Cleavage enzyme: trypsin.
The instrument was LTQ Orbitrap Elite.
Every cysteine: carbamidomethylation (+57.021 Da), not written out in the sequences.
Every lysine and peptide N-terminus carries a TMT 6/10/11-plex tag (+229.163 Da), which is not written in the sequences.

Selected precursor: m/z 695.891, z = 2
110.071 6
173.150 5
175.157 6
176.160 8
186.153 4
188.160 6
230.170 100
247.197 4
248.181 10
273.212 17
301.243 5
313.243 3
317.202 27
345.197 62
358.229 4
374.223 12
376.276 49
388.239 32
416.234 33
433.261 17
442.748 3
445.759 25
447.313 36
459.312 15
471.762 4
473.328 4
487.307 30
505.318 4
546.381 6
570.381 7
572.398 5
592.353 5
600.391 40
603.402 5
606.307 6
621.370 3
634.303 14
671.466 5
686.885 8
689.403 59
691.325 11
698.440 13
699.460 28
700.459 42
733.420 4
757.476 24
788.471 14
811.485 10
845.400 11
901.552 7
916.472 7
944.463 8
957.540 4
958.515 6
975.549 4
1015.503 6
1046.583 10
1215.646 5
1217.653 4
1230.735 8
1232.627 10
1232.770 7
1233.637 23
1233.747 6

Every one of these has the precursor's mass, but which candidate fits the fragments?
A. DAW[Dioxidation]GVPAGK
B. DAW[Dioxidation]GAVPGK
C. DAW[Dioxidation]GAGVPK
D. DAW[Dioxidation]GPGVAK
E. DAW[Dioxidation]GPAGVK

Candidate D. Matches (b and y ions) = 10 for A, 10 for B, 12 for C, 15 for D and 11 for E.

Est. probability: 90%
Explained peaks:
  230.170 intact tag
  317.202 a1+
  345.197 b1+
  376.276 y1+
  388.239 a2+
  416.234 b2+
  447.313 y2+
  546.381 y3+
  603.402 y4+
  606.307 a3+
  634.303 b3+
  686.885 precursor-H2O++
  691.325 b4+
  700.459 y5+
  757.476 y6+
  845.400 b6+
  916.472 a7+
  944.463 b7+
  958.515 y7-NH3+
  975.549 y7+
  1015.503 b8+
  1046.583 y8+